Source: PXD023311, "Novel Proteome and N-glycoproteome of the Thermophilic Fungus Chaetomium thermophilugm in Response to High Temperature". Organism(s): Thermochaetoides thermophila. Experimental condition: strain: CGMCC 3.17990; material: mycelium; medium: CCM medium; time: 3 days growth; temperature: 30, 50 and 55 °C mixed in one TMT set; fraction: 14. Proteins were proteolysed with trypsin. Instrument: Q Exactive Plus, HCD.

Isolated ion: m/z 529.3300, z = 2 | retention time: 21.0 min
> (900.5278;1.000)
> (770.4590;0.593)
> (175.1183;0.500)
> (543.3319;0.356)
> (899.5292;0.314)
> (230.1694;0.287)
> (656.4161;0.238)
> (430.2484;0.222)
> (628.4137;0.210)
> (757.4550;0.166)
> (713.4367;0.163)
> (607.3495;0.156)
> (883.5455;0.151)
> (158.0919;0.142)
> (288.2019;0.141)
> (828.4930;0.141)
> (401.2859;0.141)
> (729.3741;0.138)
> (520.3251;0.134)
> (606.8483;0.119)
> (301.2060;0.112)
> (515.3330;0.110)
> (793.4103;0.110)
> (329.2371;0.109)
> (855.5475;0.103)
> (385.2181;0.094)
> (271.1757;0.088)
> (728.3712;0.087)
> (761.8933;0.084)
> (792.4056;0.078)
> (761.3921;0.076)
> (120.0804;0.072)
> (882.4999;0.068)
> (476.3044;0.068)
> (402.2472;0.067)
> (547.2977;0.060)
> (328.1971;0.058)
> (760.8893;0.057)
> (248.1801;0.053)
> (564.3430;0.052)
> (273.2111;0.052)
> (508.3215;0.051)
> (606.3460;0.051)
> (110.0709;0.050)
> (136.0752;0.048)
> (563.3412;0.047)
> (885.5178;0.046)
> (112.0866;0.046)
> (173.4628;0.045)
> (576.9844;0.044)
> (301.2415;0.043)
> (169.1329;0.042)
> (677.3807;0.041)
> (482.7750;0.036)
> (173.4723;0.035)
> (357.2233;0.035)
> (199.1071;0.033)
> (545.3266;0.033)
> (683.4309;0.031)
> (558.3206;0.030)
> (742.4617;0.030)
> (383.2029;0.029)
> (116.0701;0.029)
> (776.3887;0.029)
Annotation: 175.12 = y1, 288.20 = y2, 402.25 = y4, 515.33 = y5, 628.41 = y6, 757.46 = y7, 301.21 = b1, 430.25 = b2, 543.33 = b3, 656.42 = b4, 713.44 = b5, 770.46 = b6, 883.55 = b7, 158.09 = y1-NH3, 271.18 = y2-NH3, 328.20 = y3-NH3, 385.22 = y4-NH3, 273.21 = a1, 742.46 = a6, 855.55 = a7, 520.33 = precursor-H2O^2, 112.09 = immonium R-NH3, 230.17 = cleaved tag
Best candidate: (tmt)-AELIGGLR - 99%
Chemical formula: C44[13C]4H85N12[15N]O13
Precursor error: -3.8 ppm
Share of listed intensity explained: 52%
Bond coverage: 7 of 7
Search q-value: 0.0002
From protein: pyridoxal 5'-phosphate synthase (CTHT_0032540, G0S578)
Position in protein: 38-45
Measured neutral mass: 1056.645 Da
Order not shown by the fragments: none